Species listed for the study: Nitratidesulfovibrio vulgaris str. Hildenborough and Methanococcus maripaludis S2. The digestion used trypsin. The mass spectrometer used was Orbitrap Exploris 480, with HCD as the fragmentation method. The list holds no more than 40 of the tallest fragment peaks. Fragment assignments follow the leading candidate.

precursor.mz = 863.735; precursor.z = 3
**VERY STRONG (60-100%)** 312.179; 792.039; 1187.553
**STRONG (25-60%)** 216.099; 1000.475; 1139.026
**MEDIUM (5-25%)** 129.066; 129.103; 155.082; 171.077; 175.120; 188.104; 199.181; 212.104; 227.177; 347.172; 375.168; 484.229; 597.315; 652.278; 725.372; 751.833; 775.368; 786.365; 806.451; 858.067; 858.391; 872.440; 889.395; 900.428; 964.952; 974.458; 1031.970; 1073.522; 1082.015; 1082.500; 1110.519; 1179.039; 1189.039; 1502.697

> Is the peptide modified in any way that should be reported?
Nope.

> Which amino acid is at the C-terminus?
R = arginine.

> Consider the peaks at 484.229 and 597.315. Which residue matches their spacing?
Delta = 113.086; match: leucine or isoleucine (L/I) (residue mass 113.084).

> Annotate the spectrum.
155.08	internal-PG
175.12	y1
188.10	a2
212.10	internal-NP
216.10	b2
312.18	y2
347.17	internal-AQF
375.17	internal-PGGY
484.23	y4
597.32	y5
725.37	y6
792.04	y21+++
858.07	prec-NH3+++
872.44	y7
900.43	y15++
964.95	y16++
1000.48	y17++
1082.02	y18++
1110.52	y19++
1139.03	y20++
1179.04	y21-NH3++
1187.55	y21++

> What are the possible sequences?
TNPGGYAENEREEAAQFQLGDHR (secure)